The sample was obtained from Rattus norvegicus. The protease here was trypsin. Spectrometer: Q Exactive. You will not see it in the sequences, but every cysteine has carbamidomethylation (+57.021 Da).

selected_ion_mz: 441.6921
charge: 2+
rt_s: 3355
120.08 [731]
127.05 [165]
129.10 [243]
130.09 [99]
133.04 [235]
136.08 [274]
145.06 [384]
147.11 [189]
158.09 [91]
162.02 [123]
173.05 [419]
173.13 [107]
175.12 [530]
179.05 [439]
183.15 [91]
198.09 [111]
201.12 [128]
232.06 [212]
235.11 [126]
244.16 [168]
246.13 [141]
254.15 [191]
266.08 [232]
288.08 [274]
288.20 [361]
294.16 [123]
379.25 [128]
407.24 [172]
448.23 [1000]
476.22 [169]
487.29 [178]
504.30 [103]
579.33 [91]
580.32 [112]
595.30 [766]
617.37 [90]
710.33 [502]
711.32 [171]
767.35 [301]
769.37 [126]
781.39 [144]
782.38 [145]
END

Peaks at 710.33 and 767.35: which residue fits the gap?
Here the gap is 57.02, a match for glycine (G) with its residue mass of 57.02.

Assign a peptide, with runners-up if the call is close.
DGDFCLR
Posterior probability: 99%
Next best: none close

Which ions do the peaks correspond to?
| m/z | ion |
|---|---|
| 448.23 | y3+ |
| 595.30 | y4+ |
| 120.08 | imm. F |
| 175.12 | y1+ |
| 710.33 | y5+ |
| 173.05 | b2+ |
| 145.06 | a2+ |
| 288.20 | y2+ |
| 767.35 | y6+ |
| 288.08 | b3+ |
| 133.04 | imm. C(cam) |
| 158.09 | y1-NH3+ |

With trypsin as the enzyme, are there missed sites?
None.

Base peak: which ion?
That's y3+ at m/z 448.23, in other words the last 3 residues (CLR), charge 1+.

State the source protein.
Calpain-8 (Capn8, Q78EJ9), residues 496 to 502.

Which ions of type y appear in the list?
y1, y2, y3, y4, y5 and y6.